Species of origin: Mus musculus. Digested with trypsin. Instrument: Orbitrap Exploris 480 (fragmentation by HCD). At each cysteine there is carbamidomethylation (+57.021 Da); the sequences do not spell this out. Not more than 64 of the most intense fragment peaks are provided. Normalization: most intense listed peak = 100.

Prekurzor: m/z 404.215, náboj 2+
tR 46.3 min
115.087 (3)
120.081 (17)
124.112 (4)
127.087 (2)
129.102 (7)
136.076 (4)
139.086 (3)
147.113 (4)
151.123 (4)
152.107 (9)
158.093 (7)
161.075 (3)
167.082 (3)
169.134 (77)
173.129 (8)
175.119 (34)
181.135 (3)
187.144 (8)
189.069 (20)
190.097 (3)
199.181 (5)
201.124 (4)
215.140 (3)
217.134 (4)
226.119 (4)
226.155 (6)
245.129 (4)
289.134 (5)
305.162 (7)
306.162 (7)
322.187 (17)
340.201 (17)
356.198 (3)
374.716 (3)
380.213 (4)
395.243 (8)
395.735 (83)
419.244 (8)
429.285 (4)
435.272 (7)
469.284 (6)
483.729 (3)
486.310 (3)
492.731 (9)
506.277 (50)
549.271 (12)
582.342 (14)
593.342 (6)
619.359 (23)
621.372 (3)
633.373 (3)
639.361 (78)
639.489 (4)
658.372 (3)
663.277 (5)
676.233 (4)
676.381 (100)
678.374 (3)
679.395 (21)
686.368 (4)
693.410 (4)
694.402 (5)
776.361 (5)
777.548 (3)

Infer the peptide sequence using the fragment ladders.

The precursor, m/z 404.215 with charge state 2+, has neutral mass 806.415 Da.

Take water plus a proton (19.018) as the start and read the y series from the C-terminus:
y1 175.119: +156.101 = R
y2 306.162: +131.043 = M
y3 419.244: +113.082 = L/I
y4 506.277: +87.033 = S
y5 619.359: +113.082 = L/I
y6 676.381: +57.022 = G
MH+ - last y ion: 131.04 = M

matched_peptide = MGLSLMR; calculated_mass = 806.414 Da. The mass differences alone cannot distinguish L from I.

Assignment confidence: secure
Annotated peaks: 676.381 (y_6), 506.277 (y_4), 175.119 (y_1), 619.359 (y_5), 189.069 (b_2), 419.244 (y_3), 306.162 (y_2), 158.093 (y_1-NH3), 289.134 (y_2-NH3), 245.129 (y_4-NH3 2+), 161.075 (a_2), 658.372 (y_6-H2O)